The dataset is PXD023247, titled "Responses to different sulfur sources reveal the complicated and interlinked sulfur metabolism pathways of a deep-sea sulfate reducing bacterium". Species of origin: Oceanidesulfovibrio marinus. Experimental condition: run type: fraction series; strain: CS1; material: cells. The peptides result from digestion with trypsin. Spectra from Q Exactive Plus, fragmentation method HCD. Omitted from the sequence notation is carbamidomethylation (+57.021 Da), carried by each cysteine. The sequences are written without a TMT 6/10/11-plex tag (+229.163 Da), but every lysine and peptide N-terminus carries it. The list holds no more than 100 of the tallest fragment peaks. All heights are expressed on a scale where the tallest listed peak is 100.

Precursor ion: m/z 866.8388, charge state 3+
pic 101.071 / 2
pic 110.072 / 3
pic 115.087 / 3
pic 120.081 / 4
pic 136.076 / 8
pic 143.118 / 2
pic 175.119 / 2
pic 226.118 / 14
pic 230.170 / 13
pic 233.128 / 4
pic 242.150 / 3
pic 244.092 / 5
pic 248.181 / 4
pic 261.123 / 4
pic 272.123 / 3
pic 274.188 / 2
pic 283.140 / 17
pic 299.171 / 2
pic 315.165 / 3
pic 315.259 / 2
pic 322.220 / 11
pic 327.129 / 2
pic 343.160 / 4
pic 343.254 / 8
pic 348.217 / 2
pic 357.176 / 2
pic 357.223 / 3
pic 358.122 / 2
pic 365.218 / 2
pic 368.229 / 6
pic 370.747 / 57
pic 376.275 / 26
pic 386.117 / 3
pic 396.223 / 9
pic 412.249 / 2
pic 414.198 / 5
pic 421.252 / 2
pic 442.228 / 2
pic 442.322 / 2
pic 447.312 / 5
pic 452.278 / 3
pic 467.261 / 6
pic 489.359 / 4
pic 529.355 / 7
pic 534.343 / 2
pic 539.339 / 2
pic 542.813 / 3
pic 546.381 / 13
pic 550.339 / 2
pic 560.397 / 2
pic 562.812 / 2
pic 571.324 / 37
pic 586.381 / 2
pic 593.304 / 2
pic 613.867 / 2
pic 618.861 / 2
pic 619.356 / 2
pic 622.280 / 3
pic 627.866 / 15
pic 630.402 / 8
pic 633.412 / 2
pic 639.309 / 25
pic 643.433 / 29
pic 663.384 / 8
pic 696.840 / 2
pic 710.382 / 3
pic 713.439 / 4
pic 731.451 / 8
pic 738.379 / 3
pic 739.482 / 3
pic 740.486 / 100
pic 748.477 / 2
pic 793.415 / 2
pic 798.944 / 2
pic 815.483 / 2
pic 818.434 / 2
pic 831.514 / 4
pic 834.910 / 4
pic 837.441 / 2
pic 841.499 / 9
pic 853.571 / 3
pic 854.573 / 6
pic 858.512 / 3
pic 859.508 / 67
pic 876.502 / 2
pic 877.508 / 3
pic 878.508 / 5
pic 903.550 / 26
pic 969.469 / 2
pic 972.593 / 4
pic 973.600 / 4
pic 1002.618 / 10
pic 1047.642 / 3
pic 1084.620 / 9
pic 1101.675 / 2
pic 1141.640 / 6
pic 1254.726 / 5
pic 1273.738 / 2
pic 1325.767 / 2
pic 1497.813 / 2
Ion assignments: 101.07 imm Q, 136.08 imm Y, 226.12 int(QP), 230.17 tag ion, 233.13 int(YP-28), 242.15 int(GLA), 244.09 int(AGD), 261.12 int(YP), 272.12 int(GDV), 283.14 int(PQG), 299.17 int(QGL), 315.26 a1, 322.22 y4^2, 343.16 int(AGDV), 343.25 b1, 357.18 int(LAGD), 365.22 int(PPGI), 370.75 y5^2, 376.28 y1, 396.22 int(PQGL), 452.28 y6^2, 467.26 int(PQGLA), 489.36 y2, 529.36 b3, 546.38 y3, 630.40 b4, 643.43 y4, 713.44 b5-18, 731.45 b5, 740.49 y5, 831.51 a6, 841.50 b6-18, 859.51 b6, 903.55 y6, 1002.62 y7, 1084.62 b8, 1141.64 b9, 1254.73 b10, 1273.74 y10, 1325.77 b11, 1497.81 b13
Rank 1: LSVTTQPQGLAGDVVYPPGIK (prob. 99%)
Elemental formula: C113[13C]8H198N26[15N]2O34
Calculated mass: 2597.4834 Da
Error: +4.3 ppm
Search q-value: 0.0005
Observed mass: 2597.495 Da